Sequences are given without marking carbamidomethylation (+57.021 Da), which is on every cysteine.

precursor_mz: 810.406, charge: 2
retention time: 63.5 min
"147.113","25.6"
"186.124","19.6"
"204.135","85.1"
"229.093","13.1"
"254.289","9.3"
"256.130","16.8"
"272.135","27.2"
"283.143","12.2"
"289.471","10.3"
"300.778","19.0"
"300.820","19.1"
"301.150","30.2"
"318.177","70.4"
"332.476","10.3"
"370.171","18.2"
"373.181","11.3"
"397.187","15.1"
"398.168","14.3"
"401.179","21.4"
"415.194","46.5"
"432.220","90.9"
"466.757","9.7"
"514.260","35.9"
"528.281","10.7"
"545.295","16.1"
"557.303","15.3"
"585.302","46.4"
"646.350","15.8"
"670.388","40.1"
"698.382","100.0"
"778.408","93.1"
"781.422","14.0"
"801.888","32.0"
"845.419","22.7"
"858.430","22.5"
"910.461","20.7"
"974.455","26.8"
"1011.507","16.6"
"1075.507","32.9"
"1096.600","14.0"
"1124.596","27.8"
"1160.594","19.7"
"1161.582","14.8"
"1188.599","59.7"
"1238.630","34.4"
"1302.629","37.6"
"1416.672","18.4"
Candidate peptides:
1) RDEIAIM[Oxidation]ETINNGK: firm
Modifications: oxidation on M7; Chemical formula: C66H114N20O25S; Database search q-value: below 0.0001; Protein match: 4-trimethylaminobutyraldehyde dehydrogenase (Aldh9a1, Q9JLJ3); Position in protein: 88-101; Protein's organism: Rattus norvegicus; Precursor neutral mass: 1618.797 Da
Interpreted peaks: 147.113 y1, 186.124 y2-H2O, 204.135 y2, 229.093 NN internal, 272.135 b2, 301.150 y3-NH3, 318.177 y3, 373.181 a3, 401.179 b3, 415.194 y4-NH3, 432.220 y4, 514.260 b4, 528.281 y5-NH3, 557.303 a5, 585.302 b5, 646.350 y6, 670.388 a6, 698.382 b6, 778.408 precursor-CH4SO^2+, 781.422 b7-CH4SO, 801.888 precursor-NH3^2+, 845.419 b7, 858.430 y8-CH4SO, 910.461 b8-CH4SO, 974.455 b8, 1011.507 b9-CH4SO, 1075.507 b9, 1124.596 b10-CH4SO, 1160.594 a10, 1188.599 b10, 1238.630 b11-CH4SO, 1302.629 b11, 1416.672 b12

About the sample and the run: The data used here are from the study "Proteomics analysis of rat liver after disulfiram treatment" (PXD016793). The sample was prepared from Rattus norvegicus. Recorded for this sample: strain: Sprague-Dawley; material: liver; treatment: disulfiram; dose: 100 mg/kg body weight; medium: standard diet; time: 12 weeks. The peptides come from proteins digested with trypsin. Note that the data were acquired on Q Exactive with HCD fragmentation.